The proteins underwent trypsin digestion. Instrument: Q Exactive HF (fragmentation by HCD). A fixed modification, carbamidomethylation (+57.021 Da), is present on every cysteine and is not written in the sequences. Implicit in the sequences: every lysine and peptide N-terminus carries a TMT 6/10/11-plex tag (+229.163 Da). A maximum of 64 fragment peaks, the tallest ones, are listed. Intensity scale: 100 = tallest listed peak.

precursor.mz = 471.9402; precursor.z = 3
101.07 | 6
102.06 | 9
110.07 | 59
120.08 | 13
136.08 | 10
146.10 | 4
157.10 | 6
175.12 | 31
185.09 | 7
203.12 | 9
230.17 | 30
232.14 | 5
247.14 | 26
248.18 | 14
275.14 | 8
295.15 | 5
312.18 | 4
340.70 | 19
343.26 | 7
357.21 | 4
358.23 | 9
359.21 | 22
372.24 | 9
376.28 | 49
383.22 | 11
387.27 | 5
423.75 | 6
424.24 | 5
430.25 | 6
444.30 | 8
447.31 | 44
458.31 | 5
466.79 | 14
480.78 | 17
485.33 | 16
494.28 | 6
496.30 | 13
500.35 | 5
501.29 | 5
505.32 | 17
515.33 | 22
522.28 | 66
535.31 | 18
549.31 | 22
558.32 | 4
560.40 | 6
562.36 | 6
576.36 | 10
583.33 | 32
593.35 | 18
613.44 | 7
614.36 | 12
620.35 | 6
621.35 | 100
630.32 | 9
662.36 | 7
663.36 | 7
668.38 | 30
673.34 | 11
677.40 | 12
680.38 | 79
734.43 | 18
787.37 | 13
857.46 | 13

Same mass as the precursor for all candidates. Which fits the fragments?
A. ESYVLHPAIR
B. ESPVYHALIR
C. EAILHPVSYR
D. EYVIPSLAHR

The answer is EYVIPSLAHR, option D. The b and y ion matches total 4 for A, 3 for B, 5 for C and 12 for D.

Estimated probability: 99%
Ion assignments: 175.12 (y1), 312.18 (y2), 383.22 (y3), 496.30 (y4), 583.33 (y5), 680.38 (y6), 340.70 (y6(2+)), 359.21 (b1), 522.28 (b2), 621.35 (b3), 734.43 (b4), 620.35 (b9(2+)), 295.15 (y2-NH3), 663.36 (y6-NH3), 494.28 (a2), 593.35 (a3), 157.10 (internal PS-CO), 185.09 (internal PS), 102.06 (immonium E), 110.07 (immonium H), 136.08 (immonium Y), 230.17 (cleaved tag)